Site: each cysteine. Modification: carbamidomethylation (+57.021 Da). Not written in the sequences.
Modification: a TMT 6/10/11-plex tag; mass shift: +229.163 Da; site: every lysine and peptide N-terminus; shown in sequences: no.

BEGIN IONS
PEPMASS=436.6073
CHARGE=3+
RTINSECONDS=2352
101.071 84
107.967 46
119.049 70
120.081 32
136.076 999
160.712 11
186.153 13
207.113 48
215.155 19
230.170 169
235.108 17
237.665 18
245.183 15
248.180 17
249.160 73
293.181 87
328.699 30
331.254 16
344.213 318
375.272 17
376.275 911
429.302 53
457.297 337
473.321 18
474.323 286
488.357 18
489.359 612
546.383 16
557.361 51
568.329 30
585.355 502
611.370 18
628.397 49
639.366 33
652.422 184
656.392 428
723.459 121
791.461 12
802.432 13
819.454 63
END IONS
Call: NLQAYIK, 0.99
Modifications: only the fixed ones
Elemental formula: C55[13C]8H104N12[15N]2O15
Calculated mass: 1306.8015 Da
Mass error: -1.1 ppm
Explained intensity: 86%
From protein: glutathione transferase (GST, A0A4D7AIX1)
Location: 176-182
Order not fixed by the main ion series: none
Matched peaks:
101.071	immonium Q
136.076	immonium Y
207.113	internal AY-CO
230.170	cleaved tag
235.108	internal AY
245.183	y2++
344.213	b1
376.275	y1
429.302	a2
457.297	b2
489.359	y2
557.361	a3
568.329	b3-NH3
585.355	b3
628.397	a4
639.366	b4-NH3
652.422	y3
656.392	b4
723.459	y4
791.461	a5
802.432	b5-NH3
819.454	b5

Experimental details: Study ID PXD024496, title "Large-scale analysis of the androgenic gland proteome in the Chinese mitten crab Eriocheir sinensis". The sample material stems from Eriocheir sinensis. Conditions of this sample: material: androgenic gland. The proteins underwent trypsin digestion. Tandem mass spectra were obtained on Q Exactive HF by means of HCD fragmentation.